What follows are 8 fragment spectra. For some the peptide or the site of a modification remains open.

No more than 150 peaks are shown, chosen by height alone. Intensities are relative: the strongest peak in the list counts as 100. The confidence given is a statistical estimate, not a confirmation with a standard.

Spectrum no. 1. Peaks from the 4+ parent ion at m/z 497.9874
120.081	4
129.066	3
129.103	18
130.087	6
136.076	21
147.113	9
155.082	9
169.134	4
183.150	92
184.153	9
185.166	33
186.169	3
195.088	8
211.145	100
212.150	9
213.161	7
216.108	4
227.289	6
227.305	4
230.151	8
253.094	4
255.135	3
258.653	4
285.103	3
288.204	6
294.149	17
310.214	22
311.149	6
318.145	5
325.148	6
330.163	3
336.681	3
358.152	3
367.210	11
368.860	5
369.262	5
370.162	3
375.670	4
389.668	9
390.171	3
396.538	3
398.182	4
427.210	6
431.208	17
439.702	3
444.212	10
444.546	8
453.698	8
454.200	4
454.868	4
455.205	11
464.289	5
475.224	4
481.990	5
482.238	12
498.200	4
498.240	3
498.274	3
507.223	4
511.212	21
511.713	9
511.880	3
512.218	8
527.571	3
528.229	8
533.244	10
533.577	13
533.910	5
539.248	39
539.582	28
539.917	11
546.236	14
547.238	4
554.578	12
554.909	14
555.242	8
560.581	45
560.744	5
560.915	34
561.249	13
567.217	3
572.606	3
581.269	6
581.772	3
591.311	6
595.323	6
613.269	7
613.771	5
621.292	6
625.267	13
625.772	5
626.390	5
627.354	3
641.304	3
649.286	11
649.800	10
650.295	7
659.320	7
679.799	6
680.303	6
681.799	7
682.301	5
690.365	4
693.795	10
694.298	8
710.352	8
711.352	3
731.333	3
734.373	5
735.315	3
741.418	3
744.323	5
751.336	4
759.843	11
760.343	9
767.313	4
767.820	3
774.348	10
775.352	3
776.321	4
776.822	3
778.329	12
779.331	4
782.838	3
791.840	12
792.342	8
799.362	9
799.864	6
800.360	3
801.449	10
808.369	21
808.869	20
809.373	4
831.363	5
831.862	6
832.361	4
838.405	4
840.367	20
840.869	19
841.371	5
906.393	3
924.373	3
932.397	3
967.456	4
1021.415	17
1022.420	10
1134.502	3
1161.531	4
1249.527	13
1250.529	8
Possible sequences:
#1 PLVPGYHGHEQDIDHM(ox)K [secure]
PTMs: oxidation on M16
Backbone bonds with an ion: 12 of 16
Matched peaks:
129.103  y1-H2O
130.087  y1-NH3
136.076  imm. Y
147.113  y1
155.082  internal PG
183.150  a2
184.153  a2+i
185.166  internal LV-CO
186.169  internal LV-CO+i
195.088  internal HG
211.145  b2
212.150  b2+i
213.161  internal LV
216.108  y3(2+)
230.151  y2-CH4SO
253.094  internal DH
285.103  internal HM(ox)
294.149  y2
310.214  b3
318.145  internal PGY
330.163  y5(2+)
358.152  internal GYH
367.210  y3-CH4SO
431.208  y3
444.212  b12(3+)
444.546  b12(3+)+i
454.868  y11(3+)
455.205  internal PGYH
464.289  b5
481.990  parent-CH4SO(4+)
482.238  y4-CH4SO
507.223  y8-H2O(2+)
528.229  y13(3+)
546.236  y4
547.238  y4+i
560.581  y14(3+)
560.915  y14(3+)+i
561.249  y14(3+)+2i
581.269  y10-CH4SO(2+)
581.772  y10-CH4SO(2+)+i
595.323  y5-CH4SO
613.269  y10(2+)
613.771  y10(2+)+i
627.354  b6
641.304  y5-H2O
649.286  internal PGYHGH
649.800  y11-CH4SO(2+)
650.295  internal PGYHGH+i
659.320  y5
681.799  y11(2+)
682.301  y11(2+)+i
710.352  y6-CH4SO
711.352  y6-CH4SO+i
759.843  y13-CH4SO(2+)
760.343  y13-CH4SO(2+)+i
774.348  y6
775.352  y6+i
782.838  y13-H2O(2+)
791.840  y13(2+)
792.342  y13(2+)+i
808.369  y14-CH4SO(2+)
808.869  y14-CH4SO(2+)+i
809.373  y14-CH4SO(2+)+2i
831.363  y14-H2O(2+)
831.862  y14-NH3(2+)
832.361  y14-NH3(2+)+i
838.405  y7-CH4SO
840.367  y14(2+)
840.869  y14(2+)+i
841.371  y14(2+)+2i
967.456  y8-CH4SO
1161.531  y10-CH4SO

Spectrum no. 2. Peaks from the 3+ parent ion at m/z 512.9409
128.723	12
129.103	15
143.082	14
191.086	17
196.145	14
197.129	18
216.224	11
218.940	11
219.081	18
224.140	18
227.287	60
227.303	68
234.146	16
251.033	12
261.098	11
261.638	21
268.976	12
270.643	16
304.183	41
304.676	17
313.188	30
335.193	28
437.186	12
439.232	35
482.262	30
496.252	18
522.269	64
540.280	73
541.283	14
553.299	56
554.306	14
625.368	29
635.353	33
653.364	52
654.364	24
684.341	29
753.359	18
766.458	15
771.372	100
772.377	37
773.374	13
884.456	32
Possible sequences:
#1 QLSQT(-h2o)LISMAFTSK [uncertain]
#2 QLS(-h2o)QTLISMAFTSK [outside chance]
The fragments leave the site open.
Matched peaks (top candidate):
129.103  y1-H2O
191.086  internal SM-CO
197.129  internal T(-h2o)L
219.081  internal SM
224.140  b2-H2O
234.146  y2
335.193  y3
437.186  internal SMAF
439.232  b4-H2O
482.262  y4
522.269  b5-H2O
540.280  b5
541.283  b5+i
553.299  y5
554.306  y5+i
625.368  a6
635.353  b6-H2O
653.364  b6
654.364  b6+i
684.341  y6
753.359  y7-H2O
771.372  y7
772.377  y7+i
773.374  y7+2i
884.456  y8

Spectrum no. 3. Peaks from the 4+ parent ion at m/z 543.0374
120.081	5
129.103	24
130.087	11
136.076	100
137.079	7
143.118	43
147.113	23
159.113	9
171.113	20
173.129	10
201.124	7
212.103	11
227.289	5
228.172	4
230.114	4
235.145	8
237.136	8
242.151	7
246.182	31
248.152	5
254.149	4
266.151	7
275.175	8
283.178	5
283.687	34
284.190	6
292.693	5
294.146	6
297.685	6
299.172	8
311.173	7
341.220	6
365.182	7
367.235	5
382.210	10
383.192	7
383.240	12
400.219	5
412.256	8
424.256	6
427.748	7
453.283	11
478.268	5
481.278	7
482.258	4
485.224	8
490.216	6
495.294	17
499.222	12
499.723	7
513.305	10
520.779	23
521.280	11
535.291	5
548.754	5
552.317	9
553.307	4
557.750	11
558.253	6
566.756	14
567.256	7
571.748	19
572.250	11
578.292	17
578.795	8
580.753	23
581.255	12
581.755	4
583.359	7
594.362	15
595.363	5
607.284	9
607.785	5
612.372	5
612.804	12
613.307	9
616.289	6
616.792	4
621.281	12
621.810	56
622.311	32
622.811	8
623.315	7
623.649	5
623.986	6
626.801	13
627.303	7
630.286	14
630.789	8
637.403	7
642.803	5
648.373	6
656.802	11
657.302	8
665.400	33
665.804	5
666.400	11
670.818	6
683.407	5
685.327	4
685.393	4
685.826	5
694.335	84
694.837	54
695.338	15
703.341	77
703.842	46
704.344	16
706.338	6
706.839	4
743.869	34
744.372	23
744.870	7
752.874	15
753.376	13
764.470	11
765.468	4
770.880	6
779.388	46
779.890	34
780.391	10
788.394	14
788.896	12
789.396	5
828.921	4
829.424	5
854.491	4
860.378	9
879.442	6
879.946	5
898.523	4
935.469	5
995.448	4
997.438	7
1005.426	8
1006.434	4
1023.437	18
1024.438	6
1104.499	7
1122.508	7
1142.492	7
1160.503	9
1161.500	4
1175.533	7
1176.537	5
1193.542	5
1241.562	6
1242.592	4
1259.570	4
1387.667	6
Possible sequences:
#1 LGIQTVAVYS(-h2o)DADRDSLHVK [favoured]
#2 LGIQT(-h2o)VAVYSDADRDSLHVK [outside chance]
The fragments leave the site open.
Matched peaks (top candidate):
129.103  y1-H2O
130.087  y1-NH3
136.076  imm. Y
137.079  imm. Y+i
143.118  a2
147.113  y1
171.113  b2
173.129  internal TV-CO
201.124  internal TV
212.103  internal QT-H2O
228.172  y2-H2O
230.114  internal QT
237.136  internal HV
242.151  internal IQ
246.182  y2
283.178  y5-H2O(2+)
299.172  internal GIQ
383.240  y3
400.219  internal GIQT
412.256  b4
427.748  y7(2+)
495.294  b5-H2O
513.305  b5
520.779  y9(2+)
521.280  y9(2+)+i
578.292  y10(2+)
578.795  y10(2+)+i
583.359  y5
594.362  b6-H2O
595.363  b6-H2O+i
612.372  b6
612.804  y11(2+)
613.307  y11(2+)+i
665.400  b7-H2O
666.400  b7-H2O+i
683.407  b7
685.327  y12-H2O(2+)
685.826  y12-NH3(2+)
694.335  y12(2+)
694.837  y12(2+)+i
695.338  y12(2+)+2i
743.869  y13(2+)
744.372  y13(2+)+i
744.870  y13(2+)+2i
764.470  b8-H2O
765.468  b8-H2O+i
770.880  y14-NH3(2+)
779.388  y14(2+)
779.890  y14(2+)+i
780.391  y14(2+)+2i
828.921  y15(2+)
829.424  y15(2+)+i
854.491  y7
879.442  y16(2+)
879.946  y16(2+)+i
1387.667  y12

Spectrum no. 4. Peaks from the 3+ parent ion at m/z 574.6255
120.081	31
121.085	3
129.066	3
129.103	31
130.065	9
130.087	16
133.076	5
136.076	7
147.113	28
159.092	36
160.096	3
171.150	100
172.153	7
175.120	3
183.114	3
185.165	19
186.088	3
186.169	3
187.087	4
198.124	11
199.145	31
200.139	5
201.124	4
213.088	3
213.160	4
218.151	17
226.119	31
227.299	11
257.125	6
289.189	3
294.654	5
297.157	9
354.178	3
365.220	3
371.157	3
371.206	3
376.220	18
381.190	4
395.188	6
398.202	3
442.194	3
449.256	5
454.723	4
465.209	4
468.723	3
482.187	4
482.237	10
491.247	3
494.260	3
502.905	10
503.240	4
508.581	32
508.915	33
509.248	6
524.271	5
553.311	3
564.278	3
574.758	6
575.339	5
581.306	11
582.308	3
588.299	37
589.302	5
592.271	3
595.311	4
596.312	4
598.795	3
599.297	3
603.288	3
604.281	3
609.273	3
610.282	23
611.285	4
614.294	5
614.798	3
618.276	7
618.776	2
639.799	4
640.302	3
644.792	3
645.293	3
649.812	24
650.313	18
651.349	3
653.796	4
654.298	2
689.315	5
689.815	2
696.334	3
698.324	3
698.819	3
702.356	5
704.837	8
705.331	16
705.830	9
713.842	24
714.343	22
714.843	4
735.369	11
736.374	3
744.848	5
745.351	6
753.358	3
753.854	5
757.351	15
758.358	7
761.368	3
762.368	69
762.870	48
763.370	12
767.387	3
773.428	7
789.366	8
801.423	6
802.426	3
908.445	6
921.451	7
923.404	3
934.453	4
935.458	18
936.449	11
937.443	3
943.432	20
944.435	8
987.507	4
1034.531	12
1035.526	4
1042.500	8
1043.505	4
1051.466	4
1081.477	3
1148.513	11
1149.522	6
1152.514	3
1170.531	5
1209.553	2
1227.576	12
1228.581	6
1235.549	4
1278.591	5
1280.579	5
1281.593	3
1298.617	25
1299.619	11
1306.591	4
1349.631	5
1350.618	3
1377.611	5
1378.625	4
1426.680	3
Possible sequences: unknown

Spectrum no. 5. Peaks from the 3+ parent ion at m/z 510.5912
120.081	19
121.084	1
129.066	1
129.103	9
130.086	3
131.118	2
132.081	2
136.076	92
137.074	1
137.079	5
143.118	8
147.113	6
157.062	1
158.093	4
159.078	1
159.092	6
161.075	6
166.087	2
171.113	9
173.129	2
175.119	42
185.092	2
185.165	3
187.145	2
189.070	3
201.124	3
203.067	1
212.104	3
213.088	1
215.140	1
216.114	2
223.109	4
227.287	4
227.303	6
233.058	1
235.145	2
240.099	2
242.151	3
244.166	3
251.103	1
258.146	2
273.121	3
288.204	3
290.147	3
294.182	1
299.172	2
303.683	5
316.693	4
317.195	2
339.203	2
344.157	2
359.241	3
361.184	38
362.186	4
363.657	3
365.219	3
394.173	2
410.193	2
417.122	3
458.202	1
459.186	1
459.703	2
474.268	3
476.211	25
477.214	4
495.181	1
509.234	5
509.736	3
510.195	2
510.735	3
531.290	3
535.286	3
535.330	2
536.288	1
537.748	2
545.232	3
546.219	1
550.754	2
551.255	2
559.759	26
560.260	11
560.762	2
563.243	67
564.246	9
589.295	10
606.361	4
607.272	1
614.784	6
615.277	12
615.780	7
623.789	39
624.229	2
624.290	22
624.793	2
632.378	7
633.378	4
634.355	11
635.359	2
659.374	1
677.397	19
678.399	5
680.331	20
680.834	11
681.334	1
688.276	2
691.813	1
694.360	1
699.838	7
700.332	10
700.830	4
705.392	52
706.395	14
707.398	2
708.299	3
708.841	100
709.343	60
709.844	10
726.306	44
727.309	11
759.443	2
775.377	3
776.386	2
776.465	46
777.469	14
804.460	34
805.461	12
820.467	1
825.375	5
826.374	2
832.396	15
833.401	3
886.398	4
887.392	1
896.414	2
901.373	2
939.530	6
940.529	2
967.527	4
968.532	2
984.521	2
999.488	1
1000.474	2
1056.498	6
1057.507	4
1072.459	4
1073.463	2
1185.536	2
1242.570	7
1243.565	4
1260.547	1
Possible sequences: unidentified

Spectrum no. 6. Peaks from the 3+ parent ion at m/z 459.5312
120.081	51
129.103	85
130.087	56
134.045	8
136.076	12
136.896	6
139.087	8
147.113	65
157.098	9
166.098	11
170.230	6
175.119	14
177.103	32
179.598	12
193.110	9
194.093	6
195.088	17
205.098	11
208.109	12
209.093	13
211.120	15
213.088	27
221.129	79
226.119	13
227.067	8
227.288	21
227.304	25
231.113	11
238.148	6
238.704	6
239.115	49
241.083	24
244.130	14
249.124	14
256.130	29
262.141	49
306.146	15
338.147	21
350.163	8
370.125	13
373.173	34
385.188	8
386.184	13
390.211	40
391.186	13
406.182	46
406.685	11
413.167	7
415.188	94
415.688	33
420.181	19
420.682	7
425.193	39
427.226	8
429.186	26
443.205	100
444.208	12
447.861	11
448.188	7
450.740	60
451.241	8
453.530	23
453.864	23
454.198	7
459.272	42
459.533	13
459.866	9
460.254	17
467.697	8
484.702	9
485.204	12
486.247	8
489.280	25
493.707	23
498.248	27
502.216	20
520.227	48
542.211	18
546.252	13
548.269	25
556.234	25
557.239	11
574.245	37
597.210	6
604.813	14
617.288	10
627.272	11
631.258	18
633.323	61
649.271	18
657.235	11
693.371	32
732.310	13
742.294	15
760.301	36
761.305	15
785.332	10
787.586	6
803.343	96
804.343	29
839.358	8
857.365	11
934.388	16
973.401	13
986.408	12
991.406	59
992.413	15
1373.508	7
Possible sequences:
#1 HTFGMAT(-h2o)EEEDK [probable]
PTMs: dehydration on T7
Backbone bonds with an ion: 10 of 11
Matched peaks:
120.081  imm. F
129.103  y1-H2O
130.087  y1-NH3
147.113  y1
177.103  internal FG-CO
205.098  internal FG
211.120  a2
213.088  internal T(-h2o)E
221.129  internal TF-CO
231.113  internal TF-H2O
239.115  b2
244.130  y2-H2O
249.124  internal TF
262.141  y2
306.146  internal TFG
373.173  y3-H2O
386.184  b3
391.186  y3
413.167  internal AT(-h2o)EE
420.181  b8-H2O(2+)
420.682  b8-H2O(2+)+i
425.193  b4-H2O
429.186  b8(2+)
443.205  b4
444.208  b4+i
453.530  parent-H2O(3+)
453.864  parent-H2O(3+)+i
454.198  parent-H2O(3+)+2i
459.533  parent(3+)
459.866  parent(3+)+i
467.697  y8(2+)
484.702  b9-H2O(2+)
493.707  b9(2+)
502.216  y4-H2O
520.227  y4
546.252  a5
556.234  b5-H2O
557.239  b5-H2O+i
574.245  b5
627.272  b6-H2O
631.258  y5-H2O
649.271  y5
732.310  y6
785.332  y7-H2O
803.343  y7
804.343  y7+i
839.358  b8-H2O
857.365  b8
934.388  y8
973.401  y9-H2O
986.408  b9
991.406  y9
992.413  y9+i

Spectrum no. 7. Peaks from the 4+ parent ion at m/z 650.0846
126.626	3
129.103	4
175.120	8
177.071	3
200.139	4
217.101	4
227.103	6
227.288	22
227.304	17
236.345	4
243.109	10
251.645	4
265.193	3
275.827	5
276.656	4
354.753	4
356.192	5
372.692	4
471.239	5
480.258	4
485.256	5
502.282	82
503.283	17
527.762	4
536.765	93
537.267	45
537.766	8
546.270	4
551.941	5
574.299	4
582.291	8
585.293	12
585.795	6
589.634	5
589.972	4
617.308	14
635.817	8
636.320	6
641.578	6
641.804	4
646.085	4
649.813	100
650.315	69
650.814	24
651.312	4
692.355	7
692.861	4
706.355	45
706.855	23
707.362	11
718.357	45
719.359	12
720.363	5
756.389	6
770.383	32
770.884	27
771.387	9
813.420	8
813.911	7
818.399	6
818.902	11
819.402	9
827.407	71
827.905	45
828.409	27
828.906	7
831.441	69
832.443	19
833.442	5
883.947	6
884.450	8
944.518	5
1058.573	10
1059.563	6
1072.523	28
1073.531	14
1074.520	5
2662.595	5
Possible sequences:
#1 ER(me2)QAKGMQDPEIQNILTDPVMR [uncertain]
#2 ERQAK(me2)GMQDPEIQNILTDPVMR [uncertain]
The fragments leave the site open.
Matched peaks (top candidate):
175.120  y1
200.139  internal AK
227.103  internal PE
243.109  internal QN
251.645  y4(2+)
356.192  internal IQN
471.239  b12(3+)
485.256  y4-NH3
502.282  y4
503.283  y4+i
527.762  b9-H2O(2+)
536.765  b9(2+)
537.267  b9(2+)+i
537.766  b9(2+)+2i
551.941  b14(3+)
582.291  internal PEIQN
585.293  b10(2+)
585.795  b10(2+)+i
589.634  b15(3+)
589.972  b15(3+)+i
617.308  y5
706.355  b12(2+)
706.855  b12(2+)+i
707.362  b12(2+)+2i
718.357  y6
719.359  y6+i
720.363  y6+2i
770.383  b13(2+)
770.884  b13(2+)+i
771.387  b13(2+)+2i
818.399  b14-H2O(2+)
818.902  b14-H2O(2+)+i
819.402  b14-H2O(2+)+2i
827.407  b14(2+)
827.905  b14(2+)+i
828.409  b14(2+)+2i
828.906  b14(2+)+3i
831.441  y7
832.443  y7+i
833.442  y7+2i
883.947  b15(2+)
884.450  b15(2+)+i
944.518  y8
1058.573  y9
1072.523  b9
1073.531  b9+i

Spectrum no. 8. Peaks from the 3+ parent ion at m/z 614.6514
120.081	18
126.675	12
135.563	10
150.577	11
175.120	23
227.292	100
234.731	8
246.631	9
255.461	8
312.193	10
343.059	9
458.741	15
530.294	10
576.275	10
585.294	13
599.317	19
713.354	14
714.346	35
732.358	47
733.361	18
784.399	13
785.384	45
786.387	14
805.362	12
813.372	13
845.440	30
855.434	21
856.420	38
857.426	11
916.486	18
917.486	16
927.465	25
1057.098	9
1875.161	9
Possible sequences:
#1 FPTLASDIAAAANE(-h2o)ALER [uncertain]
#2 FPTLASDIAAAANEALE(-h2o)R [uncertain]
The fragments leave the site open.
Matched peaks (top candidate):
120.081  imm. F
175.120  y1
312.193  internal PTL
530.294  b5
585.294  internal PTLASD
599.317  y5
713.354  y6
714.346  b7-H2O
732.358  b7
733.361  b7+i
784.399  y7
845.440  b8
855.434  y8
916.486  b9
917.486  b9+i

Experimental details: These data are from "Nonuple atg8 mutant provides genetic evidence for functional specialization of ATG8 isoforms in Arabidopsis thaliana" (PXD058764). Taxon: Arabidopsis thaliana. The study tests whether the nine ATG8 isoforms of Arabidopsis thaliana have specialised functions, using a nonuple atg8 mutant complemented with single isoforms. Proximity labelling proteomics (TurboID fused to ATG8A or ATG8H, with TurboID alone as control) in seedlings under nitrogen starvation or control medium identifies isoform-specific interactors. Seedlings in ½ MS or nitrogen-free ½ MS overnight, 50 µM biotin 1 h; streptavidin pull-down, on-bead trypsin digestion; nanoLC C18 120 min gradient, Orbitrap Exploris 480 DDA with FAIMS (CV −45/−60/−75 V). Sample conditions: strain: Col-0; material: seedlings, 7-day-old; extract: streptavidin pull-down of biotinylated proteins, on-bead trypsin digest. enzyme=trypsin. Acquired on Orbitrap Exploris 480 with HCD.